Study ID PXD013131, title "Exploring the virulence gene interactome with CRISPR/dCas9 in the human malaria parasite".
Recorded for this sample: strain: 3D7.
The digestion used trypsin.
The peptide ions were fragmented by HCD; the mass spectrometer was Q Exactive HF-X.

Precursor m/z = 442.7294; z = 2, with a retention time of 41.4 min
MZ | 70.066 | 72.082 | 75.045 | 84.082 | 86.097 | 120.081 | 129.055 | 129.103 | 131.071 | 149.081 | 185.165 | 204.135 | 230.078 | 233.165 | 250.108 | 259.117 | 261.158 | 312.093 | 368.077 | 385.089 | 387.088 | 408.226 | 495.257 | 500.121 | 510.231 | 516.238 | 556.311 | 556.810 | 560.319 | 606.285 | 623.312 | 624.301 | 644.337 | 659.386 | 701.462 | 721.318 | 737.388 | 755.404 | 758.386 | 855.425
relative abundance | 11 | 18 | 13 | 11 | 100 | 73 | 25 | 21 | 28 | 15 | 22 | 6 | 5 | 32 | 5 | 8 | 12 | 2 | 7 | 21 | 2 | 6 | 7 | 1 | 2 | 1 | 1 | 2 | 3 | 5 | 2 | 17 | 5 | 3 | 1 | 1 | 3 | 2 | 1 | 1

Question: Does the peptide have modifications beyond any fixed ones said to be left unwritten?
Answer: No, none.

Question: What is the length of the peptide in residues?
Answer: 8 residues in total.

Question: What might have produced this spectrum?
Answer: FIESFGGK (confident)

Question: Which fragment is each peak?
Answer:
ion	m/z
imm. K-17	84.082
imm. L/I	86.097
imm. F	120.081
y1-18	129.103
y2	204.135
a2	233.165
b2	261.158
y4	408.226
y5	495.257
b5-18	606.285
b5	624.301
y7	737.388

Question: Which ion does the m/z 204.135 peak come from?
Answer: m/z 204.135 is assigned as y2, that is, the last 2 residues (GK), charge 1+.

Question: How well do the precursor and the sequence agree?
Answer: Calc. m/z 442.7293, error +0.3 ppm.